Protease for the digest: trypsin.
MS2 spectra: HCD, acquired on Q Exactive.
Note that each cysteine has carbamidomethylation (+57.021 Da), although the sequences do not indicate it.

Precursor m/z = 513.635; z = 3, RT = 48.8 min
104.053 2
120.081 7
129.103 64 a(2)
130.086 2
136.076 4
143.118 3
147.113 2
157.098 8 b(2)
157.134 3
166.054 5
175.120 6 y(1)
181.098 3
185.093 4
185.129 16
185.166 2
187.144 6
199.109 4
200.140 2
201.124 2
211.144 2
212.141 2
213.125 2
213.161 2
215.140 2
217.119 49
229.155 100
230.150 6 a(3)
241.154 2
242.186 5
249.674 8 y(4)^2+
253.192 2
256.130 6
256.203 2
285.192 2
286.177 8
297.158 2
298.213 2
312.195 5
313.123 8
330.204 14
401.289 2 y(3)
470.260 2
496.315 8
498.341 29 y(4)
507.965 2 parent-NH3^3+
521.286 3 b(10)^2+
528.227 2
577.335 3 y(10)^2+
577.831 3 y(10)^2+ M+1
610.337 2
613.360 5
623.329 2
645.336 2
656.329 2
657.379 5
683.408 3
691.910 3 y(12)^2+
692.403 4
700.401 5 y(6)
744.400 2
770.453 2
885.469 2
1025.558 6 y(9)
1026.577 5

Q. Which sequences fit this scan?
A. {"GVTKKPDLSDPILR": "99%"}

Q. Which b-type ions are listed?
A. b2 and b10.